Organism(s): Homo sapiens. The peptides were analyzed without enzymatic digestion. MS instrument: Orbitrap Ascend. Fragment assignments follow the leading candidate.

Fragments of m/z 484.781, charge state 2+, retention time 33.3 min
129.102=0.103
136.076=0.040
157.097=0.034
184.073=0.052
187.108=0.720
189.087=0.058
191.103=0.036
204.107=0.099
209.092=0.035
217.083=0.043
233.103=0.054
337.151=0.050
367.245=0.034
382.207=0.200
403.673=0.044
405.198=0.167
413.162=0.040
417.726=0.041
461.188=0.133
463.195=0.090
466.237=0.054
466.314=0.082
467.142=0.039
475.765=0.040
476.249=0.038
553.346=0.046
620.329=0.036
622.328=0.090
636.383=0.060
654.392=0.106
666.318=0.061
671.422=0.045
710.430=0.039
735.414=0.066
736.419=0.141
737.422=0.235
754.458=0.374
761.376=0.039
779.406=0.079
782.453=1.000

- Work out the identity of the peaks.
  187.108	y2 +PA
367.245	b3 +RPL
466.314	b4 +V
553.346	b5 +S
654.392	b6 +T
782.453	b7 +Q
636.383	b6-H2O
754.458	a7
189.087	ST internal

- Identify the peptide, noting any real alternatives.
  - RPLVSTQPA (99%)

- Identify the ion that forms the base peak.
  The ion b7 gives the peak at m/z 782.453; it corresponds to the first 7 residues (RPLVSTQ), charge 1+.

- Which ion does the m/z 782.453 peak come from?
  m/z 782.453 is identified as b7, representing the first 7 residues (RPLVSTQ), charge 1+.